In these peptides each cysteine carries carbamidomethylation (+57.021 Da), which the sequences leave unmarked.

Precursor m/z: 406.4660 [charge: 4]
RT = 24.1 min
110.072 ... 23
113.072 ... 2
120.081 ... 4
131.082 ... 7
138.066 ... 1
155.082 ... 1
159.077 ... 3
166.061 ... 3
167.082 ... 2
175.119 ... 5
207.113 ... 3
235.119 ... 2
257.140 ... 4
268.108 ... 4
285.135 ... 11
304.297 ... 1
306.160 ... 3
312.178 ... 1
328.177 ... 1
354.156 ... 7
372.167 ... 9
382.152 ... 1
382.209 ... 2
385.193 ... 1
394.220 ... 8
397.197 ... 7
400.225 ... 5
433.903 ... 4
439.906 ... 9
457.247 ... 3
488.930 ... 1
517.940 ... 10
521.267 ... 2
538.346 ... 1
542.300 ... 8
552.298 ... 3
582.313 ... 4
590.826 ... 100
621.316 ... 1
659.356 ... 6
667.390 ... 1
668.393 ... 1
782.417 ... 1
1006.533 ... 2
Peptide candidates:
  ASFHPGLNPLERER, confident, 99%
Calculated mass: 1621.8325 Da; Precursor mass error: +1.5 ppm; Protein: Arginine-glutamic acid dipeptide repeats protein (RERE, Q9P2R6)
Annotated peaks:
mz,ion
110.072,imm(H)
120.081,imm(F)
131.082,a2
155.082,internal PG
159.077,b2
175.119,y1
235.119,internal HP
257.140,internal FH-CO
285.135,internal FH
354.156,internal SFH-H2O
372.167,internal SFH
382.209,internal PGLN
394.220,y10(3+)
400.225,y6(2+)
439.906,y11(3+)
457.247,y7(2+)
488.930,y12(3+)
517.940,y13(3+)
542.300,y9(2+)
582.313,y10-NH3(2+)
590.826,y10(2+)
659.356,y11(2+)
782.417,y6-NH3

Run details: Origin (species): Homo sapiens. The sample: strain: U2OS; material: cells; method: Q Exactive HF; fraction: F5. Fragmentation was carried out by HCD.